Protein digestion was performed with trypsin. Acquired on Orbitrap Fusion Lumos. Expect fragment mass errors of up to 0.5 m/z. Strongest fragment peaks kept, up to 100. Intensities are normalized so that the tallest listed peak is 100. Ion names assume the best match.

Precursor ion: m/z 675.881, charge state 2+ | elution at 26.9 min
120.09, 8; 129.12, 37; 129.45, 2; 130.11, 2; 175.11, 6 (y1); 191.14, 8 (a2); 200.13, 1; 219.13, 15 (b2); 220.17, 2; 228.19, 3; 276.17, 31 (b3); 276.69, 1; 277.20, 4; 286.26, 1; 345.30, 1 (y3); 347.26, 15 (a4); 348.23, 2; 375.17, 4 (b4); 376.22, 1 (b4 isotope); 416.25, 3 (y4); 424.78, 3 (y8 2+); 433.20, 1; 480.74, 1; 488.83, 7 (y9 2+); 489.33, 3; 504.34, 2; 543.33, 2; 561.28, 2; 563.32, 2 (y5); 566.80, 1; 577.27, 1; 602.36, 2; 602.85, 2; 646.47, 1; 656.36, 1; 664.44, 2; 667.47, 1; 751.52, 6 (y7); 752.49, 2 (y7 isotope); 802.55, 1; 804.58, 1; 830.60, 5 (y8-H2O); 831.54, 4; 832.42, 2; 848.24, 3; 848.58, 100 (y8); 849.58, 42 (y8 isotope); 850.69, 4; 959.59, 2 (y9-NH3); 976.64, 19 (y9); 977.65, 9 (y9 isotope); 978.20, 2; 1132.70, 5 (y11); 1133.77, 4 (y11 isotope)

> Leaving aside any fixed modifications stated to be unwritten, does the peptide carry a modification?
No modifications to list.

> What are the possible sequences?
FAGVKPSTFAGIR (confidence 99%)

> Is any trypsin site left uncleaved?
Missed cleavages: none.

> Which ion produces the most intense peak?
m/z 848.58, ion y8, the last 8 residues (PSTFAGIR), charge 1+.

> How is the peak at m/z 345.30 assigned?
You are looking at y3 at m/z 345.30, which corresponds to the last 3 residues (GIR), charge 1+.